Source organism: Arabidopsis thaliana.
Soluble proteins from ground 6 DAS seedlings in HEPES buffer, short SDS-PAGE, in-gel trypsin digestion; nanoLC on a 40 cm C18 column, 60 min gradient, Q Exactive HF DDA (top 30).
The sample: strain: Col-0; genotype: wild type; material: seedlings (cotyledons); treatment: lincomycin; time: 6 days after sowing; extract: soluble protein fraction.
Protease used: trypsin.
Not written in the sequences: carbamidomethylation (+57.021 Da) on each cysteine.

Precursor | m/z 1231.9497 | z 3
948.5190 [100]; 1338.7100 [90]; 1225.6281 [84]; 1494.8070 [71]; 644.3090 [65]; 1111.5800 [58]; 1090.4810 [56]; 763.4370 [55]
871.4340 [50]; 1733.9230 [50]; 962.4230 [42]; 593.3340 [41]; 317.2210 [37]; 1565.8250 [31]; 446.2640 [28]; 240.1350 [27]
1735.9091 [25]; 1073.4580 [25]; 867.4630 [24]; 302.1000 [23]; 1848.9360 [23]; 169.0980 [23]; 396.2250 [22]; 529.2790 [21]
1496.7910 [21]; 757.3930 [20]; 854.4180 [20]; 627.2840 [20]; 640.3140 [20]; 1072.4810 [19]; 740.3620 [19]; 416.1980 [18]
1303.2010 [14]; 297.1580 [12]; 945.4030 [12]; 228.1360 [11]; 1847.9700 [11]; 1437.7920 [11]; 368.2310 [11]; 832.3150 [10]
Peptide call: DGEFSQGQLQPFGNIDINPAAGVLNYGQGLFEGLK [90%]
Formula: C166H249N43O53
Calculated monoisotopic mass: 3692.8111 Da
Precursor error: +4.4 ppm
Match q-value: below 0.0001
Precursor neutral mass: 3692.827 Da
Stretches of unproven order: D1-E3, F4-L9, P11-I17, P19-A20, G27-Q28, G29-L30, G33-K35
Explained peaks:
internal-PA: 169.0980
internal-NI: 228.1360
internal-PAA: 240.1350
internal-PAAG: 297.1580
b(3): 302.1000
y(3): 317.2210
internal-INPA: 396.2250
y(4): 446.2640
internal-PFGNI: 529.2790
y(5): 593.3340
internal-PFGNID: 644.3090
y(7): 763.4370
b(8)-17: 832.3150
y(17)^2+: 867.4630
b(9)-17: 945.4030
y(9): 948.5190
b(9): 962.4230
b(10)-18: 1072.4810
b(10)-17: 1073.4580
b(10): 1090.4810
y(10): 1111.5800
y(11): 1225.6281
y(12): 1338.7100
y(13): 1437.7920
y(14): 1494.8070
y(15): 1565.8250
y(17): 1733.9230
y(18): 1847.9700